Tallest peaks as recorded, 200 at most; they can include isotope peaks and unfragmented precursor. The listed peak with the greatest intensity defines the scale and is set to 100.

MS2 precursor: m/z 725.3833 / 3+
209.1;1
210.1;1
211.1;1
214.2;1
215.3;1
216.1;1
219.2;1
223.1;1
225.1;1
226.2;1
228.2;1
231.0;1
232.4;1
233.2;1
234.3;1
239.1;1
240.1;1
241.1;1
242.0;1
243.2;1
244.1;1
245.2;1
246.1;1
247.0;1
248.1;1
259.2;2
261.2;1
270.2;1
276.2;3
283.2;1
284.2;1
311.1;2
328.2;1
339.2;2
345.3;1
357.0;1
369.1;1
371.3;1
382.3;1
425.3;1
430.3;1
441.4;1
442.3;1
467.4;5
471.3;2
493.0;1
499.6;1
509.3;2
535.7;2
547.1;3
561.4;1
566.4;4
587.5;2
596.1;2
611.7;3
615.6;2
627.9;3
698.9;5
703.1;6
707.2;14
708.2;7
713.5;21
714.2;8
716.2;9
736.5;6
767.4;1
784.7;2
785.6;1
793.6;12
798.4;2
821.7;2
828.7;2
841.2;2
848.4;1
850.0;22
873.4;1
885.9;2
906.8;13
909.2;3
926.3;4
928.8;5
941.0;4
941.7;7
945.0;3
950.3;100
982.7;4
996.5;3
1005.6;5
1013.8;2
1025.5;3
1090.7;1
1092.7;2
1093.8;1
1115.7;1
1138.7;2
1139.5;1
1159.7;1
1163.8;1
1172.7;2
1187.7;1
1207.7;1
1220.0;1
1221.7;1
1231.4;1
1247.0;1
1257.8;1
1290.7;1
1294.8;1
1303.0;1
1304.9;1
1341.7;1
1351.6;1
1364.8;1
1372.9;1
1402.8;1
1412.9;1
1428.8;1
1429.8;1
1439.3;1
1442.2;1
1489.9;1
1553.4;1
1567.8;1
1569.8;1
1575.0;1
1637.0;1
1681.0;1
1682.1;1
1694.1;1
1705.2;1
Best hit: FQSLLNELNLEHHQPLNK (firm, 99%)
Precursor mass error: +0.0 ppm
Cleavages seen: 6 of 17
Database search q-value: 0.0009
Species: Staphylococcus aureus
Ion assignments:
y16^2+	950.3
y14^2+	850.0
y15^2+	906.8
y13^2+	793.6
b6	703.1
y16-18^2+	941.0
b2	276.2
b2-17	259.2
y4	471.3

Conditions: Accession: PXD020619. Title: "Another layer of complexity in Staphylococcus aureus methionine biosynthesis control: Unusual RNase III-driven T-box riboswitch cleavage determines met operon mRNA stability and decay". Sample origin: Staphylococcus aureus subsp. aureus str. Newman. Proteins were proteolysed with trypsin. Fragment m/z values are accurate only to about 0.5.